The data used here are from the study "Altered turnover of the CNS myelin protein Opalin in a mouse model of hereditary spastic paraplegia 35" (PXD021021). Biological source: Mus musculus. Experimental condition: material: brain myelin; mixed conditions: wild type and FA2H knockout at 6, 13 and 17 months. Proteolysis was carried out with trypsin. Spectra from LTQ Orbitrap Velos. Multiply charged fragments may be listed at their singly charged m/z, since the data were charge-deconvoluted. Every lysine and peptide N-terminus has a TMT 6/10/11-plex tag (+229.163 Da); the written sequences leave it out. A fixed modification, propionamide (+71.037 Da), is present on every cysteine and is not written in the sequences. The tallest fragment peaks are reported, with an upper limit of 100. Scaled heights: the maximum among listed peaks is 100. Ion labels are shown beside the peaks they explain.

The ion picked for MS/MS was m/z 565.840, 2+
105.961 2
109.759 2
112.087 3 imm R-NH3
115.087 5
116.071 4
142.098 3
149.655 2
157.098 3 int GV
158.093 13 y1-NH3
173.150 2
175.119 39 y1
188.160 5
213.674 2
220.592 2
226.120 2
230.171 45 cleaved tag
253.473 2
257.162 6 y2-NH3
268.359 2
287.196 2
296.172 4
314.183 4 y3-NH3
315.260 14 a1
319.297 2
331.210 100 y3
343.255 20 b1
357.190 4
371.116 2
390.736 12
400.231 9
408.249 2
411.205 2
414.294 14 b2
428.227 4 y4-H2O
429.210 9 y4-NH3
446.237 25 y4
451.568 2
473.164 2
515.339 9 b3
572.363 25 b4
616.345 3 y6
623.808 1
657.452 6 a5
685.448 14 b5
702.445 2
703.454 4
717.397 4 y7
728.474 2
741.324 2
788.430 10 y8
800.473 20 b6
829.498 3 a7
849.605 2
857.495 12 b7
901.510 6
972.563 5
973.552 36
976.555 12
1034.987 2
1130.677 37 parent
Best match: LATGLDGVR
How sure: 0.99
Modified residues: only the fixed ones
Formula: C46[13C]4H88N13[15N]O15
Calculated monoisotopic mass: 1129.6658 Da
Backbone bonds with an ion: 8 of 8
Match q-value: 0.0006
Source protein: Opioid binding protein/cell adhesion molecule-like (Opcml, G5E8G3)
Protein positions: 263-271
Organism: Mus musculus
Measured neutral mass: 1129.665 Da
Residues the ladder does not order: none